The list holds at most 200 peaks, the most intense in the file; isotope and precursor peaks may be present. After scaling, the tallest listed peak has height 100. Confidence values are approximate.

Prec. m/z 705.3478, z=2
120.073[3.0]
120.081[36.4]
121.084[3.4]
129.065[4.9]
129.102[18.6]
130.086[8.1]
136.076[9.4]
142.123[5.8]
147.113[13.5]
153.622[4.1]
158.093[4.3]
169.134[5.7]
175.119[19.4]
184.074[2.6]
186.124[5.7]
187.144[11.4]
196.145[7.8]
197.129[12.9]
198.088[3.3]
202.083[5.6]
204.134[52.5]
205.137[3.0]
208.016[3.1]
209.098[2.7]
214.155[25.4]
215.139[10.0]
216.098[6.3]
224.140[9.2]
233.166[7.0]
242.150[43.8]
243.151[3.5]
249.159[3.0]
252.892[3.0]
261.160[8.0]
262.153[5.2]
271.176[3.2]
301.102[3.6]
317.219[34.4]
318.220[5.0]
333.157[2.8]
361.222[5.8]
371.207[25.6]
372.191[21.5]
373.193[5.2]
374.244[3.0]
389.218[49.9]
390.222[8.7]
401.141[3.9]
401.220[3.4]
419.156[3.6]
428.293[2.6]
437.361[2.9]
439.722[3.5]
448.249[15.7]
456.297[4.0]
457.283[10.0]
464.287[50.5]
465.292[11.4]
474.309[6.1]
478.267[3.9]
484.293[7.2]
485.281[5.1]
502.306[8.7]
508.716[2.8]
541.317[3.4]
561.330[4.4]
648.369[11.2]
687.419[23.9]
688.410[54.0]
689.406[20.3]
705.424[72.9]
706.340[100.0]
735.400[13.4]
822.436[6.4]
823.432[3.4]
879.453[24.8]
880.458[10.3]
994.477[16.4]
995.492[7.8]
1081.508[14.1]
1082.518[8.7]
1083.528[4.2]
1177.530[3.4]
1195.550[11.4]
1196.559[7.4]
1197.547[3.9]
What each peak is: {"175.119": "y1 +R", "262.153": "y2 +S", "361.222": "y3 +V", "448.249": "y4 +S", "561.330": "y5 +I", "648.369": "y6 +S", "735.400": "y7 +S", "822.436": "y8 +S", "879.453": "y9 +G", "994.477": "y10 +D", "1081.508": "y11 +S", "1195.550": "y12 +N", "215.139": "b2 +IT", "158.093": "y1-NH3", "1177.530": "y12-H2O", "197.129": "b2-H2O", "187.144": "a2", "823.432": "y8 isotope", "880.458": "y9 isotope", "1082.518": "y11 isotope", "1083.528": "y11 2nd isotope", "1196.559": "y12 isotope"}
Top hit: ITNSDGSSSISVSR (0.99)
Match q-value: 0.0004
Order not fixed by the main ion series: I1-T2

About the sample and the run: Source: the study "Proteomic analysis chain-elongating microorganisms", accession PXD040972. The sample: organism: Clostridium kluyveri-dominated enrichment culture; material: cell pellet; medium: mineral medium. Peptides were produced with trypsin as the protease. Instrument: Q Exactive (fragmentation by HCD).